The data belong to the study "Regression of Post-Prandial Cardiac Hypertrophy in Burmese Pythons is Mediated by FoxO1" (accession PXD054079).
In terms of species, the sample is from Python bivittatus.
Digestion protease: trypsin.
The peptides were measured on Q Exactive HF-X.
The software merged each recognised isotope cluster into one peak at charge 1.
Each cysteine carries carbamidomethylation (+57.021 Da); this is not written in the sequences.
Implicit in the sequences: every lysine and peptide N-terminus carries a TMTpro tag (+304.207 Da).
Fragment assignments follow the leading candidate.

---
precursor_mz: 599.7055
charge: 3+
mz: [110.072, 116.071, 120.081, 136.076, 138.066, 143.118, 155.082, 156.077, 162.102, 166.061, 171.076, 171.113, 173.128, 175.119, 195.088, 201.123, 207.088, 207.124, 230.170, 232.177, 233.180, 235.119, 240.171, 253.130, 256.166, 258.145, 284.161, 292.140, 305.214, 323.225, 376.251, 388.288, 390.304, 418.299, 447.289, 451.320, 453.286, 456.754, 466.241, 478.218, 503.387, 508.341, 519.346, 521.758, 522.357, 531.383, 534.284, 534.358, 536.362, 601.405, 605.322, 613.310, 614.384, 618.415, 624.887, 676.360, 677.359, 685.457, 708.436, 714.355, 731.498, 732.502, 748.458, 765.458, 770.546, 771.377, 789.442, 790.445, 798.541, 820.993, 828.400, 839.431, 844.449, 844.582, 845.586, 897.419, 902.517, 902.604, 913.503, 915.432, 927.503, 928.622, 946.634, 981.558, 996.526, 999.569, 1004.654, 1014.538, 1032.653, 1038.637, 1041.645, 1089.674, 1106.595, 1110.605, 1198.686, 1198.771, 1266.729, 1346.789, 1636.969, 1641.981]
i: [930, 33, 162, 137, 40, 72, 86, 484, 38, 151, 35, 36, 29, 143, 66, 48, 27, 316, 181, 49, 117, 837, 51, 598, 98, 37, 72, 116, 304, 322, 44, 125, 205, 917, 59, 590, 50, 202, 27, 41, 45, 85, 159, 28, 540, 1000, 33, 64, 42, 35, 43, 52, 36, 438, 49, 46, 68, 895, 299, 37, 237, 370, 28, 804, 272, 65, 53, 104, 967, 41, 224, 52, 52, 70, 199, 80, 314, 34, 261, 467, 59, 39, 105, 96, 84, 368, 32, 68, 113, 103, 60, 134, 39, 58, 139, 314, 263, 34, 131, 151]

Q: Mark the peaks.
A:
451.32	y1
522.36	y2
708.44	y3
765.46	y4
902.52	y5
999.57	y6
1266.73	y9
418.30	b1
531.38	b2
685.46	b4
798.54	b5
1032.65	b7
1089.67	b8
1346.79	b10
390.30	a1
503.39	a2
770.55	a5
1004.65	a7
143.12	int(GL-CO)
155.08	int(PG)
171.11	int(GL)
195.09	int(HG)
207.12	int(PH-CO)
235.12	int(PH)
292.14	int(PHG)
478.22	int(PHGW)
110.07	imm. H
305.21	intact tag

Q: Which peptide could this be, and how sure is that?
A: IIPGLPHGWAK
Confidence: confident, 99%

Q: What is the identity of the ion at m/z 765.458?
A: Identity of m/z 765.458: y4 - the last 4 residues (GWAK), charge 1+.

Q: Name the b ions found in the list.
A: b1, b2, b4, b5, b7, b8 and b10.